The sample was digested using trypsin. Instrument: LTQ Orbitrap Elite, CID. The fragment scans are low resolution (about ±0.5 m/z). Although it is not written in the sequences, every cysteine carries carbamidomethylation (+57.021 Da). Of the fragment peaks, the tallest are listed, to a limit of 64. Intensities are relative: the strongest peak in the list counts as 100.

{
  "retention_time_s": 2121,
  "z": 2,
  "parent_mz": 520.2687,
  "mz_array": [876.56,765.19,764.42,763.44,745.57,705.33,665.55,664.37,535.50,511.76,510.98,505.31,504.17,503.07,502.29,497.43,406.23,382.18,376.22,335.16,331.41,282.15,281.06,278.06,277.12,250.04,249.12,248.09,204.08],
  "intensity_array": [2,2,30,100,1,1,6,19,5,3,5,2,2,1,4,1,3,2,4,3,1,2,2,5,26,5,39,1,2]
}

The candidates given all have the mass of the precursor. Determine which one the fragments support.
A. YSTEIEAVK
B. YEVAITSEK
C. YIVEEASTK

C fits best.

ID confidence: 99%
Ion assignments:
| m/z | ion |
|---|---|
| 763.44 | y7 |
| 249.12 | a2 |
| 764.42 | y7 isotope |
| 277.12 | b2 |
| 664.37 | y6 |
| 665.55 | y6 isotope |
| 376.22 | b3 |
| 335.16 | y3 |
| 406.23 | y4 |
| 505.31 | b4 |
| 382.18 | y7++ |
| 705.33 | b6 |